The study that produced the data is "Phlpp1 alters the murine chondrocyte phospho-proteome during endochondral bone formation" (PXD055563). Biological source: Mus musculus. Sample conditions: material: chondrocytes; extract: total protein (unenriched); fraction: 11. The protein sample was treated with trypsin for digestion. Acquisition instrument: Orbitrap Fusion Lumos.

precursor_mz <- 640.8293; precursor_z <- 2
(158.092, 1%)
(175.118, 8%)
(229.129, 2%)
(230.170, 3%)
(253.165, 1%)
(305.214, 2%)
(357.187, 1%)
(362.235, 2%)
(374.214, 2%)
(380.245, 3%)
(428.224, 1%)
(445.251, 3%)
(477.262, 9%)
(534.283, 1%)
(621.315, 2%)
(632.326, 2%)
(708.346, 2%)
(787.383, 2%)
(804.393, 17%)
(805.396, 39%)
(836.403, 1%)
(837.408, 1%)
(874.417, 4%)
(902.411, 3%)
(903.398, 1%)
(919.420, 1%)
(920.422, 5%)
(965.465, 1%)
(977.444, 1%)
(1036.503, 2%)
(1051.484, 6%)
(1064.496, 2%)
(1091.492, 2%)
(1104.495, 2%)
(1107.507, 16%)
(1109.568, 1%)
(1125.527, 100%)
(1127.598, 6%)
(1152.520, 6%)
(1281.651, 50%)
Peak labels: 175.118 y1 +R; 374.214 y4 +GAA; 445.251 y5 +A; 804.393 y9; 919.420 y10 +N[+0.9840]; 362.235 b1 +[+304.2071]-G; 477.262 b2 +N[+0.9840]; 534.283 b3 +G; 621.315 b4 +S; 708.346 b5 +S; 836.403 b6 +Q; 158.092 y1-NH3; 229.129 y2-NH3; 357.187 y4-NH3; 428.224 y5-NH3; 305.214 tag ion; 837.408 b6 M+1
Candidates, best first:
- [+304.2071]-GN[+0.9840]GSSQAGAAR (confident)
Modified residues: a TMTpro tag on the N-terminus and deamidation on N2
Elemental formula: C44[13C]7H86N16[15N]2O20
Mass error: -0.1 ppm
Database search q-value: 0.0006
Protein: Ras-related protein Rab-21 (Rab21, P35282)
Position in protein: 190-200
Protein's organism: Mus musculus
Measured neutral mass: 1279.644 Da